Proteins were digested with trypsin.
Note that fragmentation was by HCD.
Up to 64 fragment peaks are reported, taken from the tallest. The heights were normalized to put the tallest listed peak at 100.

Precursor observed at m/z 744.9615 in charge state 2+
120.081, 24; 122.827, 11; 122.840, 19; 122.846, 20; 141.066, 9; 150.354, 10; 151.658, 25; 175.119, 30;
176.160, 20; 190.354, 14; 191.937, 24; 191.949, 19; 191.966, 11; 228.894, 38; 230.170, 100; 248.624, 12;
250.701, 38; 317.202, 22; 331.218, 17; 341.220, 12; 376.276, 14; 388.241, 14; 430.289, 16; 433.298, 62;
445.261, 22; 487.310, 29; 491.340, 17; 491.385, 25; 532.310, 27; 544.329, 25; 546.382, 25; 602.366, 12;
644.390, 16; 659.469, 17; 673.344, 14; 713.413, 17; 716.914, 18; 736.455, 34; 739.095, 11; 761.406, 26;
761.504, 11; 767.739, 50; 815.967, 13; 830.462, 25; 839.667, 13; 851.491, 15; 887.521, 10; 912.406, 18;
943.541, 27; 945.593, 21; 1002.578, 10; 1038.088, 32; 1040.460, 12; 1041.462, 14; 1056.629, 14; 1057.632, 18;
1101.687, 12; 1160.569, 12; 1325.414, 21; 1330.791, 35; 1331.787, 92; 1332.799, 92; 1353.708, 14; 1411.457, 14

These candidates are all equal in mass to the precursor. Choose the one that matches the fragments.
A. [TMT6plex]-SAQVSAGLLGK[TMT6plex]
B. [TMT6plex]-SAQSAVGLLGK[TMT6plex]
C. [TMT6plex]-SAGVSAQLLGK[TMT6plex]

The answer is [TMT6plex]-SAGVSAQLLGK[TMT6plex], option C.

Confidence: almost certain
Fragment annotation:
| m/z | ion |
|---|---|
| 230.170 | intact tag |
| 433.298 | y2 |
| 736.455 | parent-17(2+) |
| 943.541 | b8 |
| 544.329 | b4 |
| 546.382 | y3 |
| 830.462 | b7 |
| 317.202 | b1 |
| 445.261 | b3 |
| 945.593 | y7 |
| 1057.632 | b9 isotope |
| 659.469 | y4 |
| 388.241 | b2 |
| 376.276 | y1 |
| 1056.629 | b9 |
| 1101.687 | y9 |